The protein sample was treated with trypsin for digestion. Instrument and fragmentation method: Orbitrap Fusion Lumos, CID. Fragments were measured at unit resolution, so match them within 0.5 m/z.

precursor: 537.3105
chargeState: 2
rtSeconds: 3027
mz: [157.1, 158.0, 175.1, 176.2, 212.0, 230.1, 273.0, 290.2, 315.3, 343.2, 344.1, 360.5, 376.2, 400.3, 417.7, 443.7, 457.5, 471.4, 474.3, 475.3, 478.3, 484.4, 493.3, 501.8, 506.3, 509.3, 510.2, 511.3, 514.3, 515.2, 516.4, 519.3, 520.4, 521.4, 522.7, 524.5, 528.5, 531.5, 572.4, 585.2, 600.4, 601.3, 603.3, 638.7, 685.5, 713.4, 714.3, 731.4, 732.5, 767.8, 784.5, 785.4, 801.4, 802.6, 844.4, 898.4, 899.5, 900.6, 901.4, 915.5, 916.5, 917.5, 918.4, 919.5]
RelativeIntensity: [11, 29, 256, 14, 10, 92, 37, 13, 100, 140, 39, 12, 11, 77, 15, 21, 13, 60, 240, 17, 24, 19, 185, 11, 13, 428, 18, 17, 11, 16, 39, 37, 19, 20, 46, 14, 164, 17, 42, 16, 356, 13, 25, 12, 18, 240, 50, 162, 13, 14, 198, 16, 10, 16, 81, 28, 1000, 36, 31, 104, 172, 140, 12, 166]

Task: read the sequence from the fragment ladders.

For the precursor at m/z 537.3105 in charge state 2+, the neutral mass is 1072.606 Da.

The y ladder begins at 19.018 (water plus a proton) and is read from the C-terminus:
y1 175.1: +156.1 = R
y ion 474.3: +299.2 = a gap that may be L/I + W (this step gives no order)
y ion 603.3: +129.0 = E
y ion 731.4: +128.1 = Q
The gap from the last y ion to the whole peptide (MH+) is 342.2, which corresponds to L/I with the terminal +229.16

From the N-terminus, the b series, with one proton (1.007) as its origin:
b2 471.4: +470.4 = a gap that may be L/I + Q, after taking off the terminal +229.16 (this step gives no order)
b3 600.4: +129.0 = E
b4 713.4: +113.0 = L/I
b5 784.5: +71.1 = A
b6 899.5: +115.0 = D
From the last b ion to the whole peptide (MH+ - H2O): 156.1 = R

This spectrum was matched to [TMT6plex]-LQELADR, which has a computed mass of 1072.608 Da. The steps do not tell L from I, so the letters chosen there are not shown by the ladders.

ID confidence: confident
Explained peaks:
| m/z | ion |
|---|---|
| 175.1 | y1 |
| 474.3 | y4 |
| 603.3 | y5 |
| 731.4 | y6 |
| 471.4 | b2 |
| 600.4 | b3 |
| 713.4 | b4 |
| 784.5 | b5 |
| 899.5 | b6 |
| 158.0 | y1-NH3 |
| 273.0 | y2-NH3 |
| 315.3 | a1 |
| 572.4 | a3 |
| 343.2 | b1 or y3-H2O |
| 528.5 | prec-H2O(2+) |
| 475.3 | y4 isotope |
| 601.3 | b3 isotope |
| 732.5 | y6 isotope |
| 785.4 | b5 isotope |
| 900.6 | b6 isotope |